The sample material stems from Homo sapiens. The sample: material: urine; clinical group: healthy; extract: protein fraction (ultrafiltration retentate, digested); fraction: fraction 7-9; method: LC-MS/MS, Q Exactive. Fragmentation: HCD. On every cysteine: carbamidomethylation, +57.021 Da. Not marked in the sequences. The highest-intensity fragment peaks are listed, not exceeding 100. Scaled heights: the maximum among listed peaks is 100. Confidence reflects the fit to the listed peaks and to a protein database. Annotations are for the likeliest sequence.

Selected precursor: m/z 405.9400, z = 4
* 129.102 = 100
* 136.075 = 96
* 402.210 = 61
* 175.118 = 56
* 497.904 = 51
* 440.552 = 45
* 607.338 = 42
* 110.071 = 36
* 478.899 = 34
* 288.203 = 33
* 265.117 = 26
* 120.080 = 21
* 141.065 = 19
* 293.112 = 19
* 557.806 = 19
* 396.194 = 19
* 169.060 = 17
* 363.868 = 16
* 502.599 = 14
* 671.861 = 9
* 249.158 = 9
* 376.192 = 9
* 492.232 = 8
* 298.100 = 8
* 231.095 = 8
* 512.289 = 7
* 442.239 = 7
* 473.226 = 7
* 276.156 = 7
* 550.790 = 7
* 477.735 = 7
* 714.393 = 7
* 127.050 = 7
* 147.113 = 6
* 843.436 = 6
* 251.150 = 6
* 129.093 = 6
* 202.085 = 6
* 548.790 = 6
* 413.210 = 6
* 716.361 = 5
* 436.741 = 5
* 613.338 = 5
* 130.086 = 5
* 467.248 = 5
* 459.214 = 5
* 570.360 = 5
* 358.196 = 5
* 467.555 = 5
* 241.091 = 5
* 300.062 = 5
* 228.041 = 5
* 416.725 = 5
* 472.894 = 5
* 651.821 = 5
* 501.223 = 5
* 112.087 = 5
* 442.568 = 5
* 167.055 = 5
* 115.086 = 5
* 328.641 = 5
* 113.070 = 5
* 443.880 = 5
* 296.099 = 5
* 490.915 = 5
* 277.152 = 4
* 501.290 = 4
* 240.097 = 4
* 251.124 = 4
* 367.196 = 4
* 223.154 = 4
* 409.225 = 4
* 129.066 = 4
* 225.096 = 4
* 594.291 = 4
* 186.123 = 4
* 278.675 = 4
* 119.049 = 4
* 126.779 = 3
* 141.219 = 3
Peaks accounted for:
y1: 175.118
y2: 288.203
y6++: 416.725
y7++: 467.248
y8+++: 363.868
y9+++: 402.210
y10+++: 440.552
y11+++: 478.899
y12+++: 497.904
b2-H2O: 169.060
imm R-NH3: 112.087
Top hit: EGDDDRTVCREIR
Conf.: 0.99
Formula: C62H105N23O26S
Error: -0.8 ppm
From protein: Clusterin (CLU, P10909)
Precursor neutral mass: 1619.731 Da